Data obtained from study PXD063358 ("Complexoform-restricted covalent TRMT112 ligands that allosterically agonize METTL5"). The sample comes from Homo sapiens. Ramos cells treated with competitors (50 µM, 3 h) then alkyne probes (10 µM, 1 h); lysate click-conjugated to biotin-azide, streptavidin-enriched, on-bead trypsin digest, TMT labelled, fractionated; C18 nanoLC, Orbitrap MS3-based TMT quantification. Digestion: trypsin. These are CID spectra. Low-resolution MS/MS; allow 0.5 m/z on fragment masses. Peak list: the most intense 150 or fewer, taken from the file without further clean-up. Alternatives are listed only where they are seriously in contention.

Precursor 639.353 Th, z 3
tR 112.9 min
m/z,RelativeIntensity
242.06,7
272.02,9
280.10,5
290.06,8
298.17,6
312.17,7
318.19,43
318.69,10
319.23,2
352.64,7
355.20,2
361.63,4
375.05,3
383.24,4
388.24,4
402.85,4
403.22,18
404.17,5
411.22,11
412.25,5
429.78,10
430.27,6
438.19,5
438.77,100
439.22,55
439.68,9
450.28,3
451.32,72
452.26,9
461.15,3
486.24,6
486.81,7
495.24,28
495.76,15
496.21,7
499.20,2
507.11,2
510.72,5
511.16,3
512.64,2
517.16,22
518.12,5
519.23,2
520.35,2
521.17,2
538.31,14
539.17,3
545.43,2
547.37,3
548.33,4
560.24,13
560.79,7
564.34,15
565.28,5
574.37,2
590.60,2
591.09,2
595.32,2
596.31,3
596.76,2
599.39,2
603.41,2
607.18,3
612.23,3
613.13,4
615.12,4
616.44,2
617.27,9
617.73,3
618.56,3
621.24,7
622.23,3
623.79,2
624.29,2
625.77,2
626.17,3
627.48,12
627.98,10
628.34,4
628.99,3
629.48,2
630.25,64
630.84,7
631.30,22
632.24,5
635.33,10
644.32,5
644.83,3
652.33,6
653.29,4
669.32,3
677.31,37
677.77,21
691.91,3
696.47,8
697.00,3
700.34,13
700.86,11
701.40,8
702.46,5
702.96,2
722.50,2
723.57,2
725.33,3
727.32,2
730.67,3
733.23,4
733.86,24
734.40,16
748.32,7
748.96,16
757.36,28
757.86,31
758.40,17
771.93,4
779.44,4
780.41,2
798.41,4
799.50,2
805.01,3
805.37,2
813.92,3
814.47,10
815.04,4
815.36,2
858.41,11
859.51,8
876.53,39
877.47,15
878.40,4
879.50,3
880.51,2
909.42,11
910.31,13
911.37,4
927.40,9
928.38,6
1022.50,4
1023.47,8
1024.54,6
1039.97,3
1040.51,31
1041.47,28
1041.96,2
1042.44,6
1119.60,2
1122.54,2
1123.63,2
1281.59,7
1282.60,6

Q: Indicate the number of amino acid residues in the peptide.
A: 15 residues long.

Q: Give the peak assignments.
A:
* 272.02 = b2-H2O
* 290.06 = b2
* 318.19 = y3^2
* 403.22 = b3
* 404.17 = b3 isotope
* 438.77 = y6^2
* 451.32 = y1
* 452.26 = y1 isotope
* 495.24 = y7^2
* 499.20 = b4-H2O
* 517.16 = b4
* 518.12 = b4 isotope
* 538.31 = y2
* 539.17 = y2 isotope
* 560.24 = b10-H2O^2
* 612.23 = b5-H2O
* 617.27 = y3-H2O
* 630.25 = b5
* 635.33 = y3
* 700.34 = y11^2
* 722.50 = y4
* 727.32 = b6
* 733.86 = b14^2
* 757.86 = y12^2
* 779.44 = y5
* 780.41 = y5 isotope
* 814.47 = y13^2
* 858.41 = y6-H2O
* 876.53 = y6
* 877.47 = y6 isotope
* 909.42 = b8-H2O
* 927.40 = b8
* 928.38 = b8 isotope
* 1023.47 = b9-NH3
* 1024.54 = b9-NH3 isotope
* 1040.51 = b9
* 1281.59 = b12
* 1282.60 = b12 isotope

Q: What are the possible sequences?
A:
1. (ac)-SC(cam)INLPTVLPGSPSK(tmtpro) (99%)

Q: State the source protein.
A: Thymidine kinase, cytosolic (TK1, P04183), residues 2 to 16.

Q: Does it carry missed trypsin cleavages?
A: Zero missed sites.

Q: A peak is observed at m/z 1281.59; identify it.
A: The ion observed at m/z 1281.59 is b12. It represents the first 12 residues (SCINLPTVLPGS), charge 1+.

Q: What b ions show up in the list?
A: b2, b3, b4, b5, b6, b8, b9, b12 and b14.